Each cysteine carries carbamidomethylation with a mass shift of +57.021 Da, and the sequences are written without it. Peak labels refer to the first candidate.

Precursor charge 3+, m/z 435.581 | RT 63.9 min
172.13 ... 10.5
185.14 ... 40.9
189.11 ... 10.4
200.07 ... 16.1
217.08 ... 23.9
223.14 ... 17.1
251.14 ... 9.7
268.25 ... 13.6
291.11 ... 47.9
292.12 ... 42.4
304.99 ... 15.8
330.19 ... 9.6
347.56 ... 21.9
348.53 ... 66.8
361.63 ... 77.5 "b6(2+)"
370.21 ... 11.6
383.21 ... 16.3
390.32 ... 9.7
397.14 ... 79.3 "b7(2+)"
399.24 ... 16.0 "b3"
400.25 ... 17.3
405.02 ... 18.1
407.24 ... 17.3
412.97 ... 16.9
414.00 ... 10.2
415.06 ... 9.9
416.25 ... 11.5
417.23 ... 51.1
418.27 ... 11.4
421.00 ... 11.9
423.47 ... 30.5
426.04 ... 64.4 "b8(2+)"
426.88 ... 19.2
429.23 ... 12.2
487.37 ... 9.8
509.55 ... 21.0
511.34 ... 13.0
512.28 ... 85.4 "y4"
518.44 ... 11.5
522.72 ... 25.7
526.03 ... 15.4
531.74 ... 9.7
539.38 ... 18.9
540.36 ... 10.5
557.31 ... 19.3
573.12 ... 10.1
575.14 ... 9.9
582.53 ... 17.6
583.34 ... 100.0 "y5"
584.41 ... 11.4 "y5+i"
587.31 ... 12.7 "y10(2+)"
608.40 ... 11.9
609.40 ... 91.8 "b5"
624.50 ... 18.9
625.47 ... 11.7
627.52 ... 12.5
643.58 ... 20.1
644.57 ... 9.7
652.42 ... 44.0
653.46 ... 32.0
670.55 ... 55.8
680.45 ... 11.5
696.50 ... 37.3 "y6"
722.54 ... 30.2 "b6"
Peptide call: MR(+10)TPIIAGNWK(+8) (prob. 99%)
Cleavages seen: 6 of 10; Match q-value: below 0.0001; Order taken from the database: R2-T3, P4-I5, N9-K11

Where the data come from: Sample from Staphylococcus aureus subsp. aureus str. Newman. The proteins had been digested by trypsin. Fragmentation | CID. Expect fragment mass errors of up to 0.5 m/z.